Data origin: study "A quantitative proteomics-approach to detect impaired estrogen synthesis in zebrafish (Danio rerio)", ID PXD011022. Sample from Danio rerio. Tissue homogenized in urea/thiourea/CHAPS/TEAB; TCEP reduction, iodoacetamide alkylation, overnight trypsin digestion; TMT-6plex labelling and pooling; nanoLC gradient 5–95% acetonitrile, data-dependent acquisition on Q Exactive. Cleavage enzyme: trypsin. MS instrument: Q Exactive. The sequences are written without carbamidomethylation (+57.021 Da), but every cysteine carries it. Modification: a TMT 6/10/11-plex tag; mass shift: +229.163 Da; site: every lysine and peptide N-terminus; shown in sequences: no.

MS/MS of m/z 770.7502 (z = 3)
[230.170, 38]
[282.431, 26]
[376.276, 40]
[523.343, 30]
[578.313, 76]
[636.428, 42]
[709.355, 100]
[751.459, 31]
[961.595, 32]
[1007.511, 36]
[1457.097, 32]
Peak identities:
376.276  y_1 +K
523.343  y_2 +F
636.428  y_3 +L
751.459  y_4 +D
961.595  y_6 +PL
578.313  b_3 +FSN
709.355  b_4 +M
1007.511  b_7 +LGQ
230.170  cleaved tag
Proposed peptide: FSNMLGQPGSTPLDLFK
Estimated probability: 0.99
Could also be: none in contention
Theoretical neutral mass: 2309.2495 Da
Error: -9.0 ppm
Intensity explained: 88%
Bond coverage: 8 of 16
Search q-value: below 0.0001
Protein's organism: Danio rerio
Neutral mass: 2309.229 Da
Stretches of unproven order: F1-N3, L5-Q7, P8-T11, P12-L13